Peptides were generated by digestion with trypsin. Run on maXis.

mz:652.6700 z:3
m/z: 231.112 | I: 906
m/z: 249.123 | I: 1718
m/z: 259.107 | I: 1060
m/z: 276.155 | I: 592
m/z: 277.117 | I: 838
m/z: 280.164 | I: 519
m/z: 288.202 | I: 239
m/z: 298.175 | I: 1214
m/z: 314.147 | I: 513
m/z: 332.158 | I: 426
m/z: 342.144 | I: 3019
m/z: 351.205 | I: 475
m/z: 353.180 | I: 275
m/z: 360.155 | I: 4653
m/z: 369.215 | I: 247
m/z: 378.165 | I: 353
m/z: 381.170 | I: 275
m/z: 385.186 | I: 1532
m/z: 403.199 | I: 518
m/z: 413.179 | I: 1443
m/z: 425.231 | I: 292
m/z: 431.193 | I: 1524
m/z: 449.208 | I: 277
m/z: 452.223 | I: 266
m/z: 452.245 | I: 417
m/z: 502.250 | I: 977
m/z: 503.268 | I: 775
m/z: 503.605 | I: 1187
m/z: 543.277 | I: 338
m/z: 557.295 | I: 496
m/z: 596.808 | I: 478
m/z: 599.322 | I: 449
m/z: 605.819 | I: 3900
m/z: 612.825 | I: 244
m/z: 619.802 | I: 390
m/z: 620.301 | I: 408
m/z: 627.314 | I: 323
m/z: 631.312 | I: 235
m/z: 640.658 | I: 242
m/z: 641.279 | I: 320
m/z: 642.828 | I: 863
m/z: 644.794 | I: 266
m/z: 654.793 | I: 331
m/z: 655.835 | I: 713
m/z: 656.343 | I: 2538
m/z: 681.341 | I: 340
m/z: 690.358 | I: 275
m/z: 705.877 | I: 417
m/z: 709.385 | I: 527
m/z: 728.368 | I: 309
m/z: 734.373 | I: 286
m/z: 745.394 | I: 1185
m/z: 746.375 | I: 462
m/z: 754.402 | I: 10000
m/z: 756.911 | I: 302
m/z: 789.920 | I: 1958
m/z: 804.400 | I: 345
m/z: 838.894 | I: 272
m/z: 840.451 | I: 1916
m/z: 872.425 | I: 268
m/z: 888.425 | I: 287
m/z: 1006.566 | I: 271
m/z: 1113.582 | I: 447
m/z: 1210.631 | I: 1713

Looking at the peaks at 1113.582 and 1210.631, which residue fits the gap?
The distance between the peaks is 97.049, which fits the residue mass of proline (P), 97.053.

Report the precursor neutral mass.
Subtract 1.00728 from the m/z and multiply the result by 3: 1954.988 Da.

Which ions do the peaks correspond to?
  276.155 y2+ +EK
  502.250 y4+ +PE
  888.425 y7+ +EEK
  1113.582 y9+ +PK
  557.295 y9++
  1210.631 y10+ +P
  605.819 y10++
  656.343 y11++ +T
  705.877 y12++ +V
  754.402 y13++ +P
  789.920 y14++ +A
  840.451 y15++ +T
  277.117 b2+ +EF
  378.165 b3+ +T
  449.208 b4+ +A
  746.375 b7+ +PVT
  596.808 y10-H2O++
  745.394 y13-H2O++
  259.107 b2-H2O+
  360.155 b3-H2O+
  431.193 b4-H2O+
  627.314 b6-H2O+
  728.368 b7-H2O+
  249.123 a2+
  280.164 internal-PVT-H2O
  298.175 internal-PVT
  369.215 internal-TAPV
  709.385 internal-PPKEEK

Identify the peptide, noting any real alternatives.
#1 EFTAPVTPPKEEKPEEK - 0.99

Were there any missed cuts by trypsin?
It contains 1, located after K10.

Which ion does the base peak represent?
That's y13++ at m/z 754.402, in other words the last 13 residues (PVTPPKEEKPEEK), charge 2+.

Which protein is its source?
PATL1 (AXX17_At1g66290, A0A178W8V1), residues 112 to 128 (shared; other genes: 1).